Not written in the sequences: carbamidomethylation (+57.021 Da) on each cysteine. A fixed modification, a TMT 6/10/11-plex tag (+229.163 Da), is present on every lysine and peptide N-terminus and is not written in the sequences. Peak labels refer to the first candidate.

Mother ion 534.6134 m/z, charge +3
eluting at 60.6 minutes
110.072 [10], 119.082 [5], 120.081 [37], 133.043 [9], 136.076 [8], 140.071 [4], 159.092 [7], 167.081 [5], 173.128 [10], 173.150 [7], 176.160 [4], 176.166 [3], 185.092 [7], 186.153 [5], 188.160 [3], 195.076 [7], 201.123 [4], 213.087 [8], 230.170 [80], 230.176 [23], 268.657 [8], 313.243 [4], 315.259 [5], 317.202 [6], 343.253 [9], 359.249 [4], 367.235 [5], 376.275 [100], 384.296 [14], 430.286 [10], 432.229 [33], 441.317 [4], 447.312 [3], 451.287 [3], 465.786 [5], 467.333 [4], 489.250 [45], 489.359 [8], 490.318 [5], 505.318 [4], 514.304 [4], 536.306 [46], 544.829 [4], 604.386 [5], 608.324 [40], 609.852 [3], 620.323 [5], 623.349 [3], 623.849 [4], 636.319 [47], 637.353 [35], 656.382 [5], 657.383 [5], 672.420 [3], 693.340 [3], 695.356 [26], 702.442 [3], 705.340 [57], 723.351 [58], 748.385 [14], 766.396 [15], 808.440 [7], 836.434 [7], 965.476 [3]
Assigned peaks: 120.081 = imm. F; 133.043 = imm. C(cam); 173.128 = internal SI-CO; 201.123 = internal SI; 230.170 = intact tag; 268.657 = y2^2+; 317.202 = b1; 359.249 = y1-NH3; 376.275 = y1; 432.229 = b2; 489.250 = b3; 536.306 = y2; 608.324 = a4; 620.323 = y3-NH3; 636.319 = b4; 637.353 = y3; 695.356 = a5; 705.340 = b5-H2O; 723.351 = b5; 748.385 = y4-H2O; 766.396 = y4; 808.440 = a6; 836.434 = b6; 965.476 = b7
Rank 1: SDGFSIETCK
Confidence: 99%
Alternative assignments: none close
Monoisotopic mass: 1600.8173 Da
Precursor error: +0.7 ppm
Matched intensity: 75%
Bonds covered: 9 of 9
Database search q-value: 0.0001
From protein: Calpain-2 catalytic subunit (CAPN2, P17655)
Protein positions: 569-578
Neutral mass: 1600.818 Da
Residues whose order the peaks leave open: none

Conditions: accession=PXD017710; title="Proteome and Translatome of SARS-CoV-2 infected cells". Sample organism: Homo sapiens. Recorded for this sample: run type: fraction series; material: cells; fraction: 3. Proteolysis was carried out with trypsin. Instrument: Q Exactive HF, HCD.